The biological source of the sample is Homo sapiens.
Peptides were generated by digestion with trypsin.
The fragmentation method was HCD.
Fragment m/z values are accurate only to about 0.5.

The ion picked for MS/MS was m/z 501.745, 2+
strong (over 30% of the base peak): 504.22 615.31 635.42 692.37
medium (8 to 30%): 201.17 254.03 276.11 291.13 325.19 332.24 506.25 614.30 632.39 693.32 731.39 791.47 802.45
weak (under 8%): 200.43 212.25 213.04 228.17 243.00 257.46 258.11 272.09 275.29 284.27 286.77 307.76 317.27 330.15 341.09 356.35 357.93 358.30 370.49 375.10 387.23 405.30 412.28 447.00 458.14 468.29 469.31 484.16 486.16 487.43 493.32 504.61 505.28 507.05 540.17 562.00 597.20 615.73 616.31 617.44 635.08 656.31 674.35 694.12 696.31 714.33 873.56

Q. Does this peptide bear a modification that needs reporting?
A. No.

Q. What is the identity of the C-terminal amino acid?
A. Lysine, symbol K.

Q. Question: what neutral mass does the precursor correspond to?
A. The neutral mass is 1001.475 Da, from (m/z − 1.00728) × 2.

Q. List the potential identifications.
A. EAAVQGDGQK, confident

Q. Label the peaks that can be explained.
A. 201.17 is b2; 254.03 is b3-H2O; 272.09 is b3; 275.29 is y2; 332.24 is y3; 504.22 is y5; 614.30 is y6-H2O; 615.31 is y6-NH3; 632.39 is y6; 731.39 is y7; 802.45 is y8; 873.56 is y9

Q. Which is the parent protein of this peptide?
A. Little elongation complex subunit 1 (ICE1, Q9Y2F5), residues 974 to 983.

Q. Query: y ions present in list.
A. y2, y3, y5, y6, y7, y8 and y9.

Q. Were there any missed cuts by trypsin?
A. None present.

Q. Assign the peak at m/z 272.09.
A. At m/z 272.09 the ion is b3, which denotes the first 3 residues (EAA), charge 1+.